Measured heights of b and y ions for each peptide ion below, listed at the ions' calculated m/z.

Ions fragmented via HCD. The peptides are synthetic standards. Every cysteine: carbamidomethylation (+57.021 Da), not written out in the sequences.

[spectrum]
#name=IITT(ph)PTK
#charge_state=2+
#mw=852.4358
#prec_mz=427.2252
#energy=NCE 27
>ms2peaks
[147.113, 130][y1+] [227.175, 280][b2+] [345.213, 290][y3+] [526.227, 20][y4+]
[627.275, 999][y5+] [740.359, 589][y6+]

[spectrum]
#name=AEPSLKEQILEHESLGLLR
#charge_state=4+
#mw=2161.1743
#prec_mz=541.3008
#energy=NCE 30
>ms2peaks
[175.119, 70][y1+] [229.658, 10][y4++] [288.203, 90][y2+] [378.200, 110][b7++]
[401.287, 50][y3+] [442.230, 30][b8++] [458.309, 390][y4+] [462.767, 470][y8++]
[498.256, 10][b5+] [498.772, 10][b9++] [527.288, 290][y9++] [571.393, 90][y5+]
[583.830, 999][y10++] [626.351, 819][b6+] [640.372, 929][y11++] [658.425, 230][y6+]
[688.364, 10][b12++] [704.401, 430][y12++] [752.886, 50][b13++] [755.393, 310][b7+]
[768.923, 350][y13++] [787.467, 200][y7+] [796.402, 100][b14++] [883.452, 280][b8+]
[924.526, 180][y8+] [996.536, 30][b9+] [1053.569, 90][y9+] [1166.653, 70][y10+]

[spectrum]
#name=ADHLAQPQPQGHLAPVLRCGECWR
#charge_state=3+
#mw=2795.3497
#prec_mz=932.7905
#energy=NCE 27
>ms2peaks
[175.119, 13][y1+] [324.130, 307][b3+] [437.214, 205][b4+] [508.251, 230][b5+]
[521.229, 13][y3+] [618.292, 26][y9++] [636.310, 333][b6+] [666.819, 26][y10++]
[702.337, 13][y11++] [855.919, 26][y14++] [861.421, 51][b8+] [968.475, 141][y16++]
[1032.504, 38][y17++] [1081.031, 999][y18++] [1145.060, 166][y19++] [1180.579, 397][y20++]
[1237.121, 154][y21++]

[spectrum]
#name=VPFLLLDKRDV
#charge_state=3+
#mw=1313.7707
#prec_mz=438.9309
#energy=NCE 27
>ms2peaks
[197.128, 43][b2+] [259.158, 71][y4++] [316.672, 14][y5++] [373.214, 143][y6++]
[389.214, 43][y3+] [429.756, 157][y7++] [486.298, 300][y8++] [517.309, 243][y4+]
[559.832, 727][y9++] [599.353, 29][b10++] [608.358, 999][y10++] [632.336, 200][y5+]
[745.420, 214][y6+] [858.504, 228][y7+] [971.588, 143][y8+] [1118.657, 43][y9+]

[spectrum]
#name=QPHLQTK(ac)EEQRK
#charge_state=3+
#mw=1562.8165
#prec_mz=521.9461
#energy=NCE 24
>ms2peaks
[147.113, 80][y1+] [216.140, 40][y3++] [226.119, 40][b2+] [280.661, 20][y4++]
[303.214, 20][y2+] [345.182, 40][y5++] [430.235, 80][y6++] [431.272, 40][y3+]
[480.759, 160][y7++] [544.788, 200][y8++] [560.315, 200][y4+] [601.330, 320][y9++]
[669.860, 999][y10++] [689.358, 340][y5+] [705.368, 100][b6+] [709.363, 80][b11++]
[718.386, 60][y11++] [859.463, 40][y6+] [960.511, 40][y7+]

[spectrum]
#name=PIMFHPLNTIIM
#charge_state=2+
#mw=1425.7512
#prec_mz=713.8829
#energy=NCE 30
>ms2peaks
[150.058, 227][y1+] [211.144, 268][b2+] [263.142, 669][y2+] [342.185, 62][b3+]
[418.728, 41][b7++] [475.749, 258][b8++] [489.253, 51][b4+] [526.273, 999][b9++]
[582.815, 103][b10++] [626.312, 391][b5+] [723.365, 31][b6+] [801.454, 31][y7+]
[836.449, 82][b7+] [950.492, 155][b8+] [1051.539, 546][b9+] [1164.623, 443][b10+]
[1216.622, 31][y10+] [1277.708, 72][b11+]

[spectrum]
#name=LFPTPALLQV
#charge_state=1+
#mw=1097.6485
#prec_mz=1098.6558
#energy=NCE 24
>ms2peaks
[459.260, 30][b4+] [627.350, 110][b6+] [640.403, 709][y6+] [740.434, 330][b7+]
[838.503, 999][y8+] [853.518, 589][b8+] [981.577, 400][b9+] [985.572, 60][y9+]

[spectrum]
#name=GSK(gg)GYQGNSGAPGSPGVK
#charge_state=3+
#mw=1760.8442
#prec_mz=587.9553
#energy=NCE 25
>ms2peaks
[145.061, 10][b2+] [147.113, 10][y1+] [321.184, 549][y7++] [356.703, 20][y8++]
[387.199, 30][b3+] [400.255, 50][y4+] [453.707, 30][b8++] [487.287, 20][y5+]
[497.223, 70][b9++] [525.734, 30][b10++] [544.309, 30][y6+] [561.252, 70][b11++]
[607.283, 30][b5+] [641.362, 999][y7+] [712.399, 60][y8+] [735.342, 50][b6+]
[769.420, 170][y9+] [792.363, 30][b7+] [809.403, 20][y16++] [856.452, 70][y10+]
[906.406, 40][b8+] [970.495, 10][y11+] [993.438, 20][b9+] [1027.517, 20][y12+]
[1050.460, 40][b10+] [1121.497, 130][b11+]

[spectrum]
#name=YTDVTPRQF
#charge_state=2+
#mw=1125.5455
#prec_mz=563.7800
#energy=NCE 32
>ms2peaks
[166.086, 20][y1+] [265.118, 190][b2+] [324.677, 20][y5++] [380.145, 220][b3+]
[450.246, 20][y3+] [547.299, 599][y4+] [648.346, 549][y5+] [747.415, 380][y6+]
[862.442, 999][y7+] [963.489, 320][y8+]